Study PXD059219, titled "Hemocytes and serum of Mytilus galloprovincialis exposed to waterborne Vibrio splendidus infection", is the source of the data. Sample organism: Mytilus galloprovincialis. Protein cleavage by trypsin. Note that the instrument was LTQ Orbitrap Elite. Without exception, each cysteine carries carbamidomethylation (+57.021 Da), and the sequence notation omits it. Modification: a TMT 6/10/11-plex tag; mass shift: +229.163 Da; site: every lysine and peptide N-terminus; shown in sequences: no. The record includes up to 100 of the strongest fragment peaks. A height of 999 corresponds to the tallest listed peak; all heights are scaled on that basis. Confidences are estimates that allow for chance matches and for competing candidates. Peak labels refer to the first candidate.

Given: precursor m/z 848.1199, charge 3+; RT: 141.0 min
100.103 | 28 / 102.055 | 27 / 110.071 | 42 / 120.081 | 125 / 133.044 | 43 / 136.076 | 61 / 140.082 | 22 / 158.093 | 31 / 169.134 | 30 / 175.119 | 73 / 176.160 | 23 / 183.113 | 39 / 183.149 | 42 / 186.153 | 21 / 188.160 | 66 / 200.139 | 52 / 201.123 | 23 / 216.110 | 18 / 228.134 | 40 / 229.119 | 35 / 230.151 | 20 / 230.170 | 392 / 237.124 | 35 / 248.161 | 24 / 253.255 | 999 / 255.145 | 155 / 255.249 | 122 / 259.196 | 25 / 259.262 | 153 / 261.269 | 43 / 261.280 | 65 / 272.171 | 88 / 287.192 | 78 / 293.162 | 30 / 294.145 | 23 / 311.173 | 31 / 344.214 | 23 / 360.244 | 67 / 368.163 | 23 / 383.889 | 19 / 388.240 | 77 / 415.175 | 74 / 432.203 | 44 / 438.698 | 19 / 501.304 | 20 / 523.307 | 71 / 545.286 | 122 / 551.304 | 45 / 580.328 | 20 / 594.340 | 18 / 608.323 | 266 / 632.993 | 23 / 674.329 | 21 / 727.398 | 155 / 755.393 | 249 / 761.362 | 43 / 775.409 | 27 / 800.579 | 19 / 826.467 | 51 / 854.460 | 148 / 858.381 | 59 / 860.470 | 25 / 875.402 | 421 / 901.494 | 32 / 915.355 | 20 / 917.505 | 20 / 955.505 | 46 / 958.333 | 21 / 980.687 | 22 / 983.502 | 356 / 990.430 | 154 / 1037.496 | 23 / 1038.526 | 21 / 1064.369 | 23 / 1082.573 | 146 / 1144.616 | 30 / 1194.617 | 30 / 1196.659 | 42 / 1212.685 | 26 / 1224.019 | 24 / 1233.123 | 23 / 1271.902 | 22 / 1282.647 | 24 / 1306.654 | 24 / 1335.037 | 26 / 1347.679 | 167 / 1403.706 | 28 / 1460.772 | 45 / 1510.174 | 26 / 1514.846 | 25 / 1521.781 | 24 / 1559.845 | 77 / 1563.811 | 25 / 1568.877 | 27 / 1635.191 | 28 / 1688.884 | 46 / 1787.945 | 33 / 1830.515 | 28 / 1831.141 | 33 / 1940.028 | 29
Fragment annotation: [(175.119, "y1"), (272.171, "y2"), (432.203, "y3"), (545.286, "y4"), (674.329, "y5"), (761.362, "y6"), (875.402, "y7"), (990.430, "y8"), (1347.679, "y9"), (1460.772, "y10"), (1559.845, "y11"), (1688.884, "y12"), (1787.945, "y13"), (287.192, "b1"), (388.240, "b2"), (551.304, "b3"), (608.323, "b4"), (755.393, "b5"), (854.460, "b6"), (983.502, "b7"), (1082.573, "b8"), (158.093, "y1-NH3"), (255.145, "y2-NH3"), (415.175, "y3-NH3"), (858.381, "y7-NH3"), (259.196, "a1"), (360.244, "a2"), (523.307, "a3"), (580.328, "a4"), (727.398, "a5"), (826.467, "a6"), (955.505, "a7"), (201.123, "int VE-CO"), (229.119, "int VE"), (368.163, "int YGF"), (102.055, "imm(E)"), (120.081, "imm(F)"), (133.044, "imm(C(cam))"), (136.076, "imm(Y)"), (230.170, "tag ion")]
Best hit: GTYGFVEVIKDNSEICPR 0.99
Calculated mass: 2541.3303 Da | Error: +3.0 ppm | Matched intensity: 59% | Protein match: MACPF domain-containing protein (MGAL_10B031320, A0A8B6CM93) | Location: 335-352 | Observed mass: 2541.338 Da | Order not fixed by the main ion series: none